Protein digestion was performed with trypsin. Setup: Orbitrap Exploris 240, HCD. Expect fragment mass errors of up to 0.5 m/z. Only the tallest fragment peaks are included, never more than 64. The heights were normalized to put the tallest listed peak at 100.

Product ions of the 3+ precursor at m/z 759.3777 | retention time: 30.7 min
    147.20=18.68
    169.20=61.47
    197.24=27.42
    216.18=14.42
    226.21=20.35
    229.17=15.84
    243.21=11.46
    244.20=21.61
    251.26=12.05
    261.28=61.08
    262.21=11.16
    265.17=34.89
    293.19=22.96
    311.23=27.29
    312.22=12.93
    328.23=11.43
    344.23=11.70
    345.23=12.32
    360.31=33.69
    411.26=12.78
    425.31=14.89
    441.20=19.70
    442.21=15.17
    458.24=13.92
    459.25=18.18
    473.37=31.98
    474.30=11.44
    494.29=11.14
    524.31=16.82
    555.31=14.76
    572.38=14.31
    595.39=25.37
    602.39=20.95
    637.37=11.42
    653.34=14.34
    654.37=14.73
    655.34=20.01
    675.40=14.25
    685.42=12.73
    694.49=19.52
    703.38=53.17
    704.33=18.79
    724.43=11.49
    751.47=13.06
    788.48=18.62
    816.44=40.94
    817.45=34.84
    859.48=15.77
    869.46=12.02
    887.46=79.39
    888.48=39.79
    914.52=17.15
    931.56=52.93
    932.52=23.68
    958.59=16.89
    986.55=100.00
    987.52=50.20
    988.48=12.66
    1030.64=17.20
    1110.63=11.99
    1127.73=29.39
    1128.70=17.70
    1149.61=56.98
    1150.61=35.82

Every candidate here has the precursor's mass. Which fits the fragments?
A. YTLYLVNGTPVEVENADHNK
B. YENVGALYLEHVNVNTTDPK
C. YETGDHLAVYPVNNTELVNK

Best fit: C
Matches among the b and y ions: 4 for A, 9 for B and 16 for C.

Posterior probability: 99%
Fragment assignments: 147.20 is y1, 243.21 is y2-H2O, 244.20 is y2-NH3, 261.28 is y2, 265.17 is a2, 293.19 is b2, 360.31 is y3, 473.37 is y4, 474.30 is y4 isotope, 602.39 is y5, 675.40 is a6, 685.42 is y6-H2O or b6-H2O, 703.38 is b6 or y6, 788.48 is a7, 816.44 is b7, 859.48 is a8, 869.46 is b8-H2O, 887.46 is b8, 888.48 is b8 isotope, 914.52 is y8-NH3, 931.56 is y8, 932.52 is y8 isotope, 986.55 is b9, 987.52 is b9 isotope, 1030.64 is y9, 1110.63 is y10-NH3, 1127.73 is y10, 1128.70 is y10 isotope, 1149.61 is b10, 1150.61 is b10 isotope